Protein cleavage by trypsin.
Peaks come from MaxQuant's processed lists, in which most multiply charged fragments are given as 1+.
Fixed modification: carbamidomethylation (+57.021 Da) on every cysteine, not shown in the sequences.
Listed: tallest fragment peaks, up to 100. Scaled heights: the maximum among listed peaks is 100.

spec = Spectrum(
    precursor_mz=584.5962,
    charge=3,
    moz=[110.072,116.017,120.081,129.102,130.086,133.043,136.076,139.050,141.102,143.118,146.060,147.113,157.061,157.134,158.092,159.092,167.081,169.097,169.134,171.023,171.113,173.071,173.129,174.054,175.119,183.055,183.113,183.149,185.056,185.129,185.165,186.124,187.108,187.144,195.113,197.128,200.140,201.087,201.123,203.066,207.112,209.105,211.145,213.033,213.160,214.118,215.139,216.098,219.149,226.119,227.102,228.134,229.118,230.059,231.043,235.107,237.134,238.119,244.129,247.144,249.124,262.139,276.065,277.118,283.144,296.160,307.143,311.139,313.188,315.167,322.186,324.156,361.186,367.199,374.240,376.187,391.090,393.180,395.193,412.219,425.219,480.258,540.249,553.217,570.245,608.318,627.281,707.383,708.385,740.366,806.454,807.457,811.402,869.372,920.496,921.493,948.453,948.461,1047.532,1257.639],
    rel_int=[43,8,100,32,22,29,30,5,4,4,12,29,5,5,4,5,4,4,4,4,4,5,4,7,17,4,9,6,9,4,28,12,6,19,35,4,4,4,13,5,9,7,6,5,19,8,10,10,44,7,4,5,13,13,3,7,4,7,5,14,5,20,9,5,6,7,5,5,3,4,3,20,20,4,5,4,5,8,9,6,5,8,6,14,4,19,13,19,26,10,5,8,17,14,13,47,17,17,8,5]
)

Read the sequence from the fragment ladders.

The precursor ion at m/z 584.5962 carries charge 3+, so its neutral mass is 1750.767 Da.

y ions in order from the C-terminus, measured from water plus a proton (19.018):
y1 147.113: +128.095 = K
y2 262.139: +115.026 = D
y3 393.180: +131.041 = M
y4 540.249: +147.069 = F
y5 627.281: +87.032 = S
y6 740.366: +113.085 = L/I
y7 811.402: +71.036 = A
y8 948.461: +137.059 = H
y9 1047.532: +99.071 = V
Subtracting the last y ion from MH+: 704.24 = an open gap

b fragments, read from the N-terminus, starting with one proton (1.007):
b2 276.065: +275.058 = a mass that would fit C(+57.02) + D
b3 391.090: +115.025 = D

Across the two ladders, b 391.090 to the complement of y 1047.532: 314.16 = a mass that would fit K + W

Result: {275.058}D{314.16}VHALSFMDK, incomplete where a mass is shown. Leu and Ile weigh the same, so both are written L.

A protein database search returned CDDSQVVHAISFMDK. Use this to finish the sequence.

275.058 Da is C(cam)D, whose residues add up to 275.058.
314.16 Da is SQV, whose residues add up to 314.159.
Peptide mass: 1750.765 Da (calculated).

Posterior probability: 0.99
Labelled peaks:
y1	147.113
y2	262.139
y3	393.180
y4	540.249
y5	627.281
y6	740.366
y7	811.402
y8	948.461
y9	1047.532
b2	276.065
b3	391.090
y1-18	129.102
y1-17	130.086
y2-18	244.129
y11-17	1257.639
a1	133.043
SQV internal	315.167
HAI internal	322.186
H immonium	110.072
F immonium	120.081